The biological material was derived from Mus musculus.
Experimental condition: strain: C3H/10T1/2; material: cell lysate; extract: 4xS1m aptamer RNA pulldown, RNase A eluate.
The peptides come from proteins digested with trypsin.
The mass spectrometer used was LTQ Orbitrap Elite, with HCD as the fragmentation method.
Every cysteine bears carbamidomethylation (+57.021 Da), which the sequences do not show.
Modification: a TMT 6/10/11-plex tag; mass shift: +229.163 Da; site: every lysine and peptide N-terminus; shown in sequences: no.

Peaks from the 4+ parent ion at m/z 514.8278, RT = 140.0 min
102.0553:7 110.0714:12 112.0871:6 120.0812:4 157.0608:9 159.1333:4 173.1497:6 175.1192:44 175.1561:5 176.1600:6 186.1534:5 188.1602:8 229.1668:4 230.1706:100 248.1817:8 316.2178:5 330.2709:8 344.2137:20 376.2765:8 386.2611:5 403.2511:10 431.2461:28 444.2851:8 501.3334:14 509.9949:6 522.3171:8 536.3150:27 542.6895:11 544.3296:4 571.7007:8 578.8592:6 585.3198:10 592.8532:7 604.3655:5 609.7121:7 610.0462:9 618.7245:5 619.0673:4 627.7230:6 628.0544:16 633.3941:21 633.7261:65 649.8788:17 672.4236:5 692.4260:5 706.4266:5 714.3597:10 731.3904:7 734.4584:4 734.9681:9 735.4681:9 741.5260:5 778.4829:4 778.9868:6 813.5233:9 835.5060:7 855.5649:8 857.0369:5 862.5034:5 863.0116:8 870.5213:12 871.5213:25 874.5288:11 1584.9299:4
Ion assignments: 175.1192 y1 +R, 813.5233 y10++, 542.6895 y10+++, 857.0369 y11++ +S, 571.7007 y11+++, 344.2137 b1 +N, 431.2461 b2 +S, 585.3198 b4 +PG, 714.3597 b5 +E, 536.3150 b6++ +K, 592.8532 b7++ +I, 649.8788 b8++ +N, 706.4266 b9++ +L, 628.0544 b11+++ +LK, 741.5260 y4-NH3, 855.5649 y5-NH3, 316.2178 a1, 403.2511 a2, 544.3296 int. GEK, 102.0553 imm E, 112.0871 imm R-NH3, 230.1706 intact tag
Candidate sequences:
* NSPGEKINLLKR: very high
Modifications: only the fixed ones
Molecular formula: C83[13C]12H165N22[15N]3O24
Cleavages seen: 9 of 11
Source protein: Interferon-inducible double-stranded RNA-dependent protein kinase activator A (Prkra, Q9WTX2)
Residues: 220-231
Neutral mass: 2055.282 Da